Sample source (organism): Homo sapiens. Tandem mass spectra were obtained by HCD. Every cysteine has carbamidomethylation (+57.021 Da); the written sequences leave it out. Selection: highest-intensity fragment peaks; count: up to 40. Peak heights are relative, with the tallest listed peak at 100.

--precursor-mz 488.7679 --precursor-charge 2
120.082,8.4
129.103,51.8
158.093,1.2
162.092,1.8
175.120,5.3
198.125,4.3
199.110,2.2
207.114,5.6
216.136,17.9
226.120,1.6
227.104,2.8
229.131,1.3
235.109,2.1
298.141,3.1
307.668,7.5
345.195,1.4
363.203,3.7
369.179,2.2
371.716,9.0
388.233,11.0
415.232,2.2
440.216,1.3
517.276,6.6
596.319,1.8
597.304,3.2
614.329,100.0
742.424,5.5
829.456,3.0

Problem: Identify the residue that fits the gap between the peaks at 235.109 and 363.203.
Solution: The two peaks differ by 128.094; this matches lysine (K), residue mass 128.095.

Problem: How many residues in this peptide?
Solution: 9 amino acid residues.

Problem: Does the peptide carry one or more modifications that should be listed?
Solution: No, none.

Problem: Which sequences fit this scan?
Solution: FSKPEAAAR
Confidence in the match: 0.99
Close rivals: none in contention

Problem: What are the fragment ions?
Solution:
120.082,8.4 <imm. F>
129.103,51.8 <n/a>
158.093,1.2 <y1-NH3>
162.092,1.8 <n/a>
175.120,5.3 <y1>
198.125,4.3 <internal-SK-H2O>
199.110,2.2 <internal-PE-CO>
207.114,5.6 <a2>
216.136,17.9 <internal-SK>
226.120,1.6 <n/a>
227.104,2.8 <internal-PE>
229.131,1.3 <y2-NH3>
235.109,2.1 <b2>
298.141,3.1 <internal-PEA>
307.668,7.5 <y6 2+>
345.195,1.4 <b3-H2O>
363.203,3.7 <b3>
369.179,2.2 <internal-PEAA>
371.716,9.0 <y7 2+>
388.233,11.0 <y4>
415.232,2.2 <y8 2+>
440.216,1.3 <internal-PEAAA>
517.276,6.6 <y5>
596.319,1.8 <y6-H2O>
597.304,3.2 <y6-NH3>
614.329,100.0 <y6>
742.424,5.5 <y7>
829.456,3.0 <y8>

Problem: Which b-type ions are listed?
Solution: b2 and b3.

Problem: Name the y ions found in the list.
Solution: y1, y4, y5, y6, y7 and y8.

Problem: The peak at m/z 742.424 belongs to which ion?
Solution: It is y7 at m/z 742.424: the last 7 residues (KPEAAAR), charge 1+.